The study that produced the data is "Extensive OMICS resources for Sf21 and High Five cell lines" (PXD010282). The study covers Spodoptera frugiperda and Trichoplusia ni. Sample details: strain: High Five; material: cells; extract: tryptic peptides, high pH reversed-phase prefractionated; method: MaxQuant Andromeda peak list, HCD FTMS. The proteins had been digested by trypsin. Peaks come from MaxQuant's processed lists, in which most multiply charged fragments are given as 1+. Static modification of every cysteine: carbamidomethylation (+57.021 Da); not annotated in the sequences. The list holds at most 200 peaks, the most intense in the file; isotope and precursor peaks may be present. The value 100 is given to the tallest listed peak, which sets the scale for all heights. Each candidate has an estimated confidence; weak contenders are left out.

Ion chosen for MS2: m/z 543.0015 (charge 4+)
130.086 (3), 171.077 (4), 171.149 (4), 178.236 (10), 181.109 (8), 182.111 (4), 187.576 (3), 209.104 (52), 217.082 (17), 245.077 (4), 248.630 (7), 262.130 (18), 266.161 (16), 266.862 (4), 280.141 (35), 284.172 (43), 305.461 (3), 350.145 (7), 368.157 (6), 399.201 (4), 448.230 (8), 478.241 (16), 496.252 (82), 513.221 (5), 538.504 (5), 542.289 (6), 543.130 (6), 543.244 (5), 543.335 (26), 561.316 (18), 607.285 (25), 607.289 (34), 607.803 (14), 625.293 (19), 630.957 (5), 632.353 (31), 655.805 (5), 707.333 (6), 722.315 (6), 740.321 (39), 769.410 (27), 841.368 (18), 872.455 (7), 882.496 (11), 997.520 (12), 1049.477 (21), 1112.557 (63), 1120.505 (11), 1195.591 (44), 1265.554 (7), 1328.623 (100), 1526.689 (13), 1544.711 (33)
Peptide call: HAAPALAHIDDTDTDEPDHK
Match probability: 0.99
Modifications: none | Elemental formula: C91H137N27O35 | Monoisotopic mass: 2167.9770 Da | Error: -0.1 ppm | Share of listed intensity explained: 81% | Bond coverage: 15 of 19 | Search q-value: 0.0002 | Protein: RING-type E3 ubiquitin transferase (LOC113504533, A0A7E5WPM6) | Neutral mass: 2167.977 Da | Order taken from the database: H1-A2, P4-A5, T12-D13, H19-K20
Assigned peaks: 284.17 = y2; 399.20 = y3; 496.25 = y4; 248.63 = y4(2+); 625.29 = y5; 740.32 = y6; 841.37 = y7; 513.22 = y13(3+); 209.10 = b2; 280.14 = b3; 448.23 = b5; 561.32 = b6; 632.35 = b7; 769.41 = b8; 882.50 = b9; 997.52 = b10; 1112.56 = b11; 1328.62 = b13; 1544.71 = b15; 130.09 = y1-NH3; 266.16 = y2-H2O; 478.24 = y4-H2O; 607.29 = y5-H2O; 722.32 = y6-H2O; 262.13 = b3-H2O; 1195.59 = b12-H2O; 655.81 = b13-H2O(2+); 1526.69 = b15-H2O; 181.11 = a2; 538.50 = parent-H2O(4+); 217.08 = internal-DT; 245.08 = internal-DE; 350.15 = internal-PDH